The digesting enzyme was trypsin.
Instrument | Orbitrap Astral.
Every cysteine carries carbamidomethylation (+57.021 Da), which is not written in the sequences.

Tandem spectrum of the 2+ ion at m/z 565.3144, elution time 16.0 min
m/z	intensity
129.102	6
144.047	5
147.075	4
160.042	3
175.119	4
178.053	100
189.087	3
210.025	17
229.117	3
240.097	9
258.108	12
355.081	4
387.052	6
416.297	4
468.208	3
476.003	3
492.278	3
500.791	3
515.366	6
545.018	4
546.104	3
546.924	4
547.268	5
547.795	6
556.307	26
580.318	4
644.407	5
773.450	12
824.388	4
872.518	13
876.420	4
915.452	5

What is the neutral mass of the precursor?
It is 1128.614 Da, since (m/z − 1.00728) × 2 gives that value.

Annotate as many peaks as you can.
175.12 → y1 +R
416.30 → y3 +LK
515.37 → y4 +V
644.41 → y5 +E
773.45 → y6 +E
872.52 → y7 +V
500.79 → y8++ +Q
258.11 → b2 +EQ
492.28 → y8-NH3++
240.10 → b2-H2O
468.21 → b4-H2O
556.31 → p-H2O++

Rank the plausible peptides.
EQVEEVLKR (confident)

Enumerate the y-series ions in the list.
y1, y3, y4, y5, y6, y7 and y8.

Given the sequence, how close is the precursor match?
Calculation gives m/z 565.3142, hence an error of +0.3 ppm.